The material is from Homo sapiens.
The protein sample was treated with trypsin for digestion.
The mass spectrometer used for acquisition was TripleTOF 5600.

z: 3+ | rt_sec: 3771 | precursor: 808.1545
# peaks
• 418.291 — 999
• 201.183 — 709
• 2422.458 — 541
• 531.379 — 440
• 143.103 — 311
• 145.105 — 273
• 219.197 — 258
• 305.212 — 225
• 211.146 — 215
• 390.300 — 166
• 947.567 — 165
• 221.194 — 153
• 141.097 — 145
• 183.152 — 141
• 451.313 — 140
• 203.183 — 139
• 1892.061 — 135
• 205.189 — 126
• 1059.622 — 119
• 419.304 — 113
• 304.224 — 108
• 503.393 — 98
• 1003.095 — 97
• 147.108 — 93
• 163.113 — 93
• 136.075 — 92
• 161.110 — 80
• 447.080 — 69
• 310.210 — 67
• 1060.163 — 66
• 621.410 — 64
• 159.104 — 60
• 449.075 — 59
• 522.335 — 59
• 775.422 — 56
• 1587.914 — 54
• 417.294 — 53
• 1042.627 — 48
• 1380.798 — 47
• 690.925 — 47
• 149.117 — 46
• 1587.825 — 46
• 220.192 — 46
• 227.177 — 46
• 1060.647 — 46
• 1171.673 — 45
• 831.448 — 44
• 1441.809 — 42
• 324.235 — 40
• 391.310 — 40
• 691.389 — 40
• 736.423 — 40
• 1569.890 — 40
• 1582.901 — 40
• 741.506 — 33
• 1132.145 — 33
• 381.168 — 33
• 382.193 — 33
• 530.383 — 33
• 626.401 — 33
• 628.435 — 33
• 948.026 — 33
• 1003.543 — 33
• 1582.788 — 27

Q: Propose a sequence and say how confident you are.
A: [+304.2054]-LLPLVSDEVFIRDVAK[+304.2054], very high

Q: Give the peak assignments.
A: 305.212 = cleaved tag, 310.210 = internal PLV, 390.300 = a1, 418.291 = b1, 451.313 = y1, 503.393 = a2, 531.379 = b2, 621.410 = y3, 626.401 = y8²⁺, 628.435 = b3, 741.506 = b4, 1003.095 = y15²⁺, 1042.627 = b7, 1171.673 = b8, 1380.798 = y9, 1582.901 = y11, 1892.061 = y14